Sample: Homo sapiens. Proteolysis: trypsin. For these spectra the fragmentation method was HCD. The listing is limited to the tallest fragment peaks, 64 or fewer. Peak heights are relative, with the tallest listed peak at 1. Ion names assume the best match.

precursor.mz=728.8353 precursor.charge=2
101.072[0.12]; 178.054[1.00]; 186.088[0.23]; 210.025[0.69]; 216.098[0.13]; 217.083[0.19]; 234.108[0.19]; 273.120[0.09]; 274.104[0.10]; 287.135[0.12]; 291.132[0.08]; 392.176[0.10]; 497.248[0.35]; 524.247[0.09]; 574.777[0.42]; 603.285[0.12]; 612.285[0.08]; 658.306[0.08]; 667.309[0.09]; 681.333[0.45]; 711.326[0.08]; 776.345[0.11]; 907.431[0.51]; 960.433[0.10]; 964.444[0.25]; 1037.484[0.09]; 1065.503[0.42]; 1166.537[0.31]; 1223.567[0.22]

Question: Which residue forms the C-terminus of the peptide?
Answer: S, that is, serine.

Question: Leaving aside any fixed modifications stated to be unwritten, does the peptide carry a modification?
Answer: None.

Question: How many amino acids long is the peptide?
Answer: 15 residues.

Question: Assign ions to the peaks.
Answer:
| m/z | ion |
|---|---|
| 234.108 | y2 |
| 291.132 | y3 |
| 392.176 | y4 |
| 776.345 | y8 |
| 960.433 | y10 |
| 497.248 | b5 |
| 681.333 | b7 |
| 907.431 | b9 |
| 964.444 | b10 |
| 1065.503 | b11 |
| 1166.537 | b12 |
| 1223.567 | b13 |
| 612.285 | b13++ |
| 216.098 | y2-H2O |
| 217.083 | y2-NH3 |
| 273.120 | y3-H2O |
| 274.104 | y3-NH3 |
| 524.247 | b11-H2O++ |
| 574.777 | b12-H2O++ |
| 603.285 | b13-H2O++ |
| 667.309 | b14-H2O++ |
| 186.088 | GQ internal |
| 287.135 | TGQ internal |
| 101.072 | imm. Q |

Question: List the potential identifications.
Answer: RPGGEPSPEGTTGQS (firm, 99%)

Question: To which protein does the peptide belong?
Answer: Fibronectin (FN1, P02751), residues 2426 to 2440.

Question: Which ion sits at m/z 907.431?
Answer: The ion b9 accounts for m/z 907.431: the first 9 residues (RPGGEPSPE), charge 1+.